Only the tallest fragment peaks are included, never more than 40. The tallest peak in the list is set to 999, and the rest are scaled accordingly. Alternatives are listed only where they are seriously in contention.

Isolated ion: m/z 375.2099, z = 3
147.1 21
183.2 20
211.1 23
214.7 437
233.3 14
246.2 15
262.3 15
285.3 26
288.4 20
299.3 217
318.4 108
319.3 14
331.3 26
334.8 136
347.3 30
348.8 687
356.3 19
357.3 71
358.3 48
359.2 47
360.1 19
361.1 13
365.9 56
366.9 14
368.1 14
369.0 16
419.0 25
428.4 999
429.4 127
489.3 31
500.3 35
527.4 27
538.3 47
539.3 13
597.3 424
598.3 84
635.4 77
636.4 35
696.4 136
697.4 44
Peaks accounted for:
428.4,y4
348.8,b6^2
214.7,y4^2
597.3,b5
299.3,b5^2
696.4,b6
429.4,y4 13C
598.3,b5 13C
697.4,b6 13C
500.3,b4
489.3,b9^2
527.4,y5
331.3,y3
419.0,y8^2
147.1,y1
Proposed sequence: TWDPPVPLAK
Est. probability: 99%
Modifications: none; Formula: C54H82N12O14; Mass error: +0.5 ppm; Share of listed intensity explained: 78%; Bonds covered: 6 of 9; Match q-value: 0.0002; Observed mass: 1122.608 Da; Stretches of unproven order: T1-W2, D3-P4, L8-A9

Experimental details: Source organism: Magallana gigas. Enzyme: trypsin. Low-resolution MS/MS; allow 0.5 m/z on fragment masses.